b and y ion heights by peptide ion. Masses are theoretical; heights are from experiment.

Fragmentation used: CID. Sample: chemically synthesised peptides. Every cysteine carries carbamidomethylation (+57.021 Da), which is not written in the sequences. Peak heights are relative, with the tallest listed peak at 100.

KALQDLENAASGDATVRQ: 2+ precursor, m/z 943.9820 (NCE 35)
303.178 | 10 [y2]
313.223 | 7 [b3]
402.246 | 9 [y3]
441.282 | 7 [b4]
488.246 | 1 [y10^2]
492.261 | 2 [b9^2]
503.294 | 20 [y4]
545.268 | 2 [y11^2]
556.309 | 43 [b5]
571.296 | 4 [b11^2]
574.331 | 100 [y5]
657.320 | 5 [b13^2]
666.331 | 5 [y13^2]
669.393 | 24 [b6]
689.358 | 15 [y6]
743.363 | 10 [b15^2]
746.379 | 47 [y7]
792.897 | 5 [b16^2]
798.436 | 64 [b7]
833.411 | 81 [y8]
844.416 | 14 [y16^2]
870.947 | 16 [b17^2]
879.935 | 13 [y17^2]
904.448 | 80 [y9]
912.479 | 51 [b8]
975.485 | 34 [y10]
983.516 | 21 [b9]
1054.553 | 25 [b10]
1089.528 | 55 [y11]
1141.585 | 12 [b11]
1198.606 | 5 [b12]
1218.571 | 41 [y12]
1313.633 | 35 [b13]
1331.655 | 35 [y13]
1384.670 | 6 [b14]
1446.682 | 14 [y14]
1485.718 | 4 [b15]
1574.740 | 6 [y15]
1584.786 | 5 [b16]
1687.825 | 1 [y16]
1740.887 | 1 [b17]
1758.862 | 1 [y17]

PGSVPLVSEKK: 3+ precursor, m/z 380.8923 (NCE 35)
138.108 | 3 [y2^2]
147.113 | 3 [y1]
155.081 | 2 [b2]
202.629 | 1 [y3^2]
242.114 | 1 [b3]
246.145 | 12 [y4^2]
275.208 | 24 [y2]
295.679 | 32 [y5^2]
341.182 | 32 [b4]
352.221 | 1 [y6^2]
400.747 | 13 [y7^2]
404.250 | 6 [y3]
438.235 | 40 [b5]
450.282 | 3 [y8^2]
491.282 | 100 [y4]
493.798 | 10 [y9^2]
497.782 | 3 [b10^2]
522.308 | 26 [y10^2]
551.319 | 67 [b6]
590.351 | 59 [y5]
650.387 | 9 [b7]
703.435 | 4 [y6]
737.419 | 1 [b8]
800.488 | 3 [y7]
866.462 | 3 [b9]
899.556 | 1 [y8]

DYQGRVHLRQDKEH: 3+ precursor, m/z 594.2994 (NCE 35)
207.111 | 1 [y3^2]
279.098 | 1 [b2]
285.119 | 5 [y2]
360.177 | 1 [b6^2]
406.704 | 2 [y6^2]
407.156 | 2 [b3]
413.214 | 8 [y3]
428.707 | 3 [b7^2]
463.246 | 4 [y7^2]
464.178 | 1 [b4]
485.249 | 3 [b8^2]
528.241 | 5 [y4]
563.299 | 8 [b9^2]
581.310 | 3 [y9^2]
620.279 | 3 [b5]
627.329 | 18 [b10^2]
656.300 | 3 [y5]
659.360 | 1 [y10^2]
684.842 | 58 [b11^2]
687.871 | 8 [y11^2]
719.347 | 4 [b6]
748.889 | 75 [b12^2]
751.900 | 10 [y12^2]
813.411 | 100 [b13^2]
833.432 | 1 [y13^2]
856.406 | 4 [b7]
925.485 | 1 [y7]
969.490 | 1 [b8]
1062.544 | 1 [y8]
1125.591 | 1 [b9]
1161.612 | 1 [y9]

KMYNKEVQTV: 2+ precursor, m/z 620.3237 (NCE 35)
219.134 | 29 [y2]
260.143 | 15 [b2]
333.176 | 1 [b5^2]
347.193 | 17 [y3]
352.203 | 1 [y6^2]
397.697 | 2 [b6^2]
409.224 | 2 [y7^2]
423.206 | 28 [b3]
446.261 | 3 [y4]
447.231 | 11 [b7^2]
490.756 | 1 [y8^2]
511.260 | 45 [b8^2]
537.249 | 15 [b4]
556.276 | 5 [y9^2]
561.784 | 73 [b9^2]
575.304 | 6 [y5]
665.344 | 37 [b5]
703.398 | 18 [y6]
794.387 | 18 [b6]
817.441 | 27 [y7]
893.455 | 77 [b7]
980.505 | 90 [y8]
1021.514 | 74 [b8]
1111.545 | 100 [y9]
1122.561 | 3 [b9]

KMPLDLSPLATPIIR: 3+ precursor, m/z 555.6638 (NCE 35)
175.119 | 1 [y1]
201.147 | 6 [y3^2]
249.674 | 11 [y4^2]
260.143 | 3 [b2]
288.203 | 2 [y2]
293.157 | 1 [b5^2]
300.197 | 6 [y5^2]
335.716 | 2 [y6^2]
349.699 | 2 [b6^2]
357.195 | 1 [b3]
392.258 | 1 [y7^2]
393.215 | 16 [b7^2]
401.287 | 4 [y3]
440.784 | 100 [y8^2]
441.741 | 52 [b8^2]
470.280 | 4 [b4]
484.300 | 27 [y9^2]
498.283 | 99 [b9^2]
498.340 | 99 [y4]
533.802 | 41 [b10^2]
540.842 | 2 [y10^2]
584.326 | 43 [b11^2]
585.307 | 37 [b5]
598.356 | 2 [y11^2]
599.388 | 45 [y5]
670.425 | 33 [y6]
698.391 | 22 [b6]
703.424 | 4 [y13^2]
745.936 | 1 [b14^2]
783.509 | 6 [y7]
785.423 | 95 [b7]
880.561 | 11 [y8]
882.475 | 2 [b8]
967.594 | 1 [y9]
995.559 | 6 [b9]
1066.597 | 3 [b10]
1167.644 | 3 [b11]
1405.841 | 1 [y13]

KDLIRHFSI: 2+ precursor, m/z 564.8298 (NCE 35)
219.134 | 5 [y2]
244.129 | 11 [b2]
252.134 | 1 [y4^2]
330.185 | 2 [y5^2]
357.213 | 6 [b3]
366.202 | 5 [y3]
382.232 | 6 [b6^2]
386.727 | 2 [y6^2]
443.269 | 19 [y7^2]
455.767 | 100 [b7^2]
470.297 | 5 [b4]
499.283 | 92 [b8^2]
500.782 | 53 [y8^2]
503.261 | 11 [y4]
626.398 | 15 [b5]
659.362 | 27 [y5]
763.457 | 21 [b6]
772.446 | 20 [y6]
885.531 | 38 [y7]
910.526 | 8 [b7]
997.558 | 2 [b8]
1000.557 | 38 [y8]

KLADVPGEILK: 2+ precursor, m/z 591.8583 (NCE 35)
242.186 | 9 [b2]
260.197 | 9 [y2]
264.163 | 1 [b5^2]
280.176 | 1 [y5^2]
313.223 | 8 [b3]
341.200 | 2 [b7^2]
373.281 | 12 [y3]
405.721 | 3 [b8^2]
428.250 | 35 [b4]
462.263 | 3 [b9^2]
471.269 | 1 [y9^2]
502.324 | 1 [y4]
518.805 | 2 [b10^2]
527.319 | 43 [b5]
559.345 | 6 [y5]
624.372 | 1 [b6]
656.398 | 100 [y6]
681.393 | 1 [b7]
755.466 | 65 [y7]
810.436 | 18 [b8]
870.493 | 29 [y8]
923.520 | 28 [b9]
941.530 | 95 [y9]
1036.604 | 23 [b10]
1054.614 | 70 [y10]

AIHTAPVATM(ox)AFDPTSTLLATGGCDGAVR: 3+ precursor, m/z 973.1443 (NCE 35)
274.187 | 1 [y2]
345.224 | 2 [y3]
345.700 | 2 [b7^2]
381.219 | 2 [b8^2]
396.177 | 1 [y8^2]
402.246 | 5 [y4]
446.701 | 3 [y9^2]
482.219 | 2 [y10^2]
494.272 | 7 [b5]
505.260 | 2 [b10^2]
517.273 | 9 [y5]
591.325 | 4 [b6]
595.303 | 1 [y12^2]
614.313 | 4 [b12^2]
671.827 | 3 [b13^2]
677.304 | 10 [y6]
689.343 | 5 [y14^2]
690.393 | 4 [b7]
720.353 | 5 [b14^2]
734.325 | 43 [y7]
739.867 | 6 [y15^2]
761.430 | 2 [b8]
788.393 | 21 [y16^2]
791.346 | 100 [y8]
814.393 | 5 [b16^2]
862.478 | 4 [b9]
864.917 | 9 [b17^2]
892.394 | 61 [y9]
919.441 | 8 [y18^2]
921.459 | 54 [b18^2]
954.960 | 65 [y19^2]
963.431 | 57 [y10]
978.001 | 2 [b19^2]
1009.514 | 11 [b10]
1013.519 | 22 [b20^2]
1028.477 | 2 [y20^2]
1064.043 | 90 [b21^2]
1076.515 | 42 [y11]
1080.551 | 7 [b11]
1092.554 | 44 [b22^2]
1114.520 | 7 [y22^2]
1121.065 | 26 [b23^2]
1189.599 | 12 [y12]
1201.080 | 8 [b24^2]
1212.580 | 7 [y24^2]
1227.619 | 6 [b12]
1248.099 | 4 [y25^2]
1258.593 | 9 [b25^2]
1287.104 | 8 [b26^2]
1290.647 | 2 [y13]
1298.623 | 1 [y26^2]
1322.623 | 27 [b27^2]
1342.646 | 6 [b13]
1367.152 | 2 [y27^2]
1372.157 | 21 [b28^2]
1377.679 | 5 [y14]
1439.699 | 1 [b14]
1478.727 | 1 [y15]
1575.780 | 3 [y16]
1690.807 | 3 [y17]
1841.910 | 3 [b18]
1954.994 | 1 [b19]

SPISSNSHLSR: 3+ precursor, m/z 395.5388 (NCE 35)
175.119 | 8 [y1]
185.092 | 20 [b2]
188.121 | 1 [y3^2]
256.651 | 3 [y4^2]
262.151 | 6 [y2]
298.176 | 10 [b3]
300.167 | 4 [y5^2]
357.188 | 7 [y6^2]
375.235 | 14 [y3]
385.208 | 8 [b4]
400.704 | 9 [y7^2]
405.691 | 2 [b8^2]
444.220 | 100 [y8^2]
462.233 | 2 [b9^2]
472.240 | 4 [b5]
500.762 | 96 [y9^2]
505.749 | 3 [b10^2]
512.294 | 3 [y4]
549.289 | 7 [y10^2]
586.283 | 1 [b6]
599.326 | 2 [y5]
673.315 | 1 [b7]
713.369 | 1 [y6]
800.401 | 1 [y7]
810.374 | 1 [b8]
887.433 | 1 [y8]

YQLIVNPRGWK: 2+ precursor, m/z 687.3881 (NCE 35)
292.129 | 59 [b2]
322.187 | 1 [y5^2]
333.192 | 1 [y2]
379.209 | 1 [y6^2]
390.214 | 4 [y3]
405.213 | 49 [b3]
428.743 | 3 [y7^2]
485.285 | 3 [y8^2]
518.297 | 12 [b4]
521.296 | 1 [b9^2]
541.827 | 44 [y9^2]
546.315 | 3 [y4]
605.856 | 9 [y10^2]
614.335 | 3 [b10^2]
617.366 | 7 [b5]
643.367 | 43 [y5]
731.409 | 4 [b6]
757.410 | 63 [y6]
828.461 | 1 [b7]
856.479 | 100 [y7]
969.563 | 59 [y8]
984.562 | 6 [b8]
1041.584 | 2 [b9]
1082.647 | 62 [y9]
1210.705 | 1 [y10]
1227.663 | 7 [b10]

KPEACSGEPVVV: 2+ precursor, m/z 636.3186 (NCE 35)
217.155 | 7 [y2]
226.155 | 1 [b2]
316.223 | 1 [y3]
337.152 | 1 [b6^2]
355.198 | 1 [b3]
413.276 | 13 [y4]
426.235 | 3 [b4]
430.184 | 1 [b8^2]
478.711 | 2 [b9^2]
528.245 | 15 [b10^2]
542.318 | 1 [y5]
577.779 | 100 [b11^2]
586.265 | 3 [b5]
599.340 | 1 [y6]
673.297 | 1 [b6]
686.372 | 1 [y7]
730.319 | 1 [b7]
846.403 | 1 [y8]
859.361 | 19 [b8]
917.440 | 1 [y9]
956.414 | 1 [b9]
1046.482 | 1 [y10]
1055.483 | 21 [b10]
1154.551 | 1 [b11]

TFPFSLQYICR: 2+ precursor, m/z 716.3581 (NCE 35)
249.123 | 1 [b2]
335.150 | 2 [y2]
346.176 | 1 [b3]
370.181 | 1 [y5^2]
448.234 | 2 [y3]
470.239 | 1 [y7^2]
493.245 | 1 [b4]
580.277 | 1 [b5]
592.300 | 100 [y9^2]
611.297 | 3 [y4]
665.834 | 1 [y10^2]
693.361 | 2 [b6]
739.356 | 3 [y5]
821.419 | 1 [b7]
852.440 | 1 [y6]
939.472 | 2 [y7]
984.483 | 1 [b8]
1086.540 | 1 [y8]
1097.567 | 1 [b9]
1183.593 | 8 [y9]
1257.597 | 1 [b10]